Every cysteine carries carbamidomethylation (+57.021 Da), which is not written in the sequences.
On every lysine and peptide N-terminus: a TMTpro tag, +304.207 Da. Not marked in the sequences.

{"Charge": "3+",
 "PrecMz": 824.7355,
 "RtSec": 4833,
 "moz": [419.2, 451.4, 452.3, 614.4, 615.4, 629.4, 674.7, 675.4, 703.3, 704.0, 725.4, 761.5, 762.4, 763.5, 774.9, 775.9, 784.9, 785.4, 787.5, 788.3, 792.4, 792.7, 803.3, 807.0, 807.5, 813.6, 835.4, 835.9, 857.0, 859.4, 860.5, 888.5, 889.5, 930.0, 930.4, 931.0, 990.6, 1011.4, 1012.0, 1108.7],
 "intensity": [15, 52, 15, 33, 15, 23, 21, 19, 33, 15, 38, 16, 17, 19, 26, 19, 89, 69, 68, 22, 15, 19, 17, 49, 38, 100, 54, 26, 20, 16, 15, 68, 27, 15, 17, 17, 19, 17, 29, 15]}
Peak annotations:
ion	m/z
y7	803.3
b5	762.4
b7 +EV	990.6
b10^2+ +NDE	674.7
b11^2+ +G	703.3
b12^2+ +Y	784.9
b13^2+ +T	835.4
Hits:
1. GASLEEVNDEGYTPLM(+15.99)EAAR, tentative
Measured neutral mass: 2471.185 Da

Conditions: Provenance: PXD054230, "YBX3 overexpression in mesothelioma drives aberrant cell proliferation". The sample under study is from Homo sapiens. Sample details: material: cultured cells; extract: OOPS interface (RNA-bound proteins); mixed conditions: mesothelioma patient-derived cell lines 7T, 8T, 13T and healthy primary control cells. Enzyme: trypsin. Run on Orbitrap Fusion Lumos, fragmented with CID. Low-resolution MS/MS; allow 0.5 m/z on fragment masses.